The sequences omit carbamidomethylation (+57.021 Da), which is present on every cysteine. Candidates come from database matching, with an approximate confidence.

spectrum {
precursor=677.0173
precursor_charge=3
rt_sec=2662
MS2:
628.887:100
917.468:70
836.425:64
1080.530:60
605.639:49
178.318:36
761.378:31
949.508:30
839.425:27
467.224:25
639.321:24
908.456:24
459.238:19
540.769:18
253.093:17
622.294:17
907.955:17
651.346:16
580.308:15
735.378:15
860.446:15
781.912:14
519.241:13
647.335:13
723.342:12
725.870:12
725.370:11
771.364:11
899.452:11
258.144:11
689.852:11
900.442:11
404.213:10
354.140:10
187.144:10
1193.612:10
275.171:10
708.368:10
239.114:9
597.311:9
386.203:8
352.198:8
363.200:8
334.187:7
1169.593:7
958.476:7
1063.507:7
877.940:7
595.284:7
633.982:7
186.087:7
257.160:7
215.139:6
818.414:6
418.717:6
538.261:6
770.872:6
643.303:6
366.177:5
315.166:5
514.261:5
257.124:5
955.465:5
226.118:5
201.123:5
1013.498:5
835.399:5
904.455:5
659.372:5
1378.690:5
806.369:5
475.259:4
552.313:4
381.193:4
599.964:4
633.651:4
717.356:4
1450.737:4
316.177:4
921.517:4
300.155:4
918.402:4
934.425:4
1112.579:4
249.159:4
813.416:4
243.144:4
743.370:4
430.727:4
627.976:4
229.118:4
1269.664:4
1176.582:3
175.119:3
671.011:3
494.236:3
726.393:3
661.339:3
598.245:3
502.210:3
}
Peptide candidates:
- ITHDIAGQLYGVNKDEQK (confidence 99%)
Mods: none
Molecular formula: C88H141N25O30
Theoretical neutral mass: 2028.0276 Da
Precursor mass error: +1.2 ppm
Share of listed intensity explained: 73%
Bond coverage: 16 of 17
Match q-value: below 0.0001
Stretches of unproven order: Q17-K18
Interpreted peaks:
  186.087 internal-GQ
  187.144 a2
  201.123 internal-DI-CO
  215.139 b2
  229.118 internal-DI
  239.114 internal-TH
  243.144 internal-NK
  253.093 internal-HD
  257.124 internal-AGQ
  257.160 y2-H2O
  258.144 y2-NH3
  275.171 y2
  300.155 internal-DIA
  315.166 y5-H2O^2+
  334.187 b3-H2O
  352.198 b3
  354.140 internal-THD
  366.177 internal-HDI
  381.193 y6^2+
  386.203 y3-H2O
  404.213 y3
  418.717 b8^2+
  430.727 y7^2+
  459.238 y8^2+
  467.224 b4
  475.259 b9^2+
  502.210 y4-NH3
  519.241 y4
  540.769 y9^2+
  552.313 a5
  580.308 b5
  597.311 y10^2+
  605.639 y16^3+
  639.321 y17^3+
  647.335 y5
  651.346 b6
  661.339 y11^2+
  671.011 p-H2O^3+
  689.852 y12^2+
  708.368 b7
  725.370 y13^2+
  725.870 y13^2+ iso1
  743.370 y6-H2O
  761.378 y6
  781.912 y14^2+
  813.416 b15^2+
  818.414 b8-H2O
  836.425 b8
  839.425 y15^2+
  860.446 y7
  877.940 b16^2+
  899.452 y8-H2O
  900.442 y8-NH3
  907.955 y16^2+
  908.456 y16^2+ iso1
  917.468 y8
  921.517 a9
  949.508 b9
  958.476 y17^2+
  1063.507 y9-NH3
  1080.530 y9
  1112.579 b10
  1169.593 b11
  1176.582 y10-NH3
  1193.612 y10
  1378.690 y12

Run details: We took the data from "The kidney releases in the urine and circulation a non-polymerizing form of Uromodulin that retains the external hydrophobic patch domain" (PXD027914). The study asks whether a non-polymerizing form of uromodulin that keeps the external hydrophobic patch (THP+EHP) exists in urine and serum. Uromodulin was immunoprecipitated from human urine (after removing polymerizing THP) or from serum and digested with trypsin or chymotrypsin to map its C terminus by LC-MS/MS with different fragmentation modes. Recorded for this sample: organism: Homo sapiens; method: Orbitrap Fusion Lumos, trypsin digest, EThcD. The proteins underwent trypsin digestion. MS2 fragmentation method: HCD.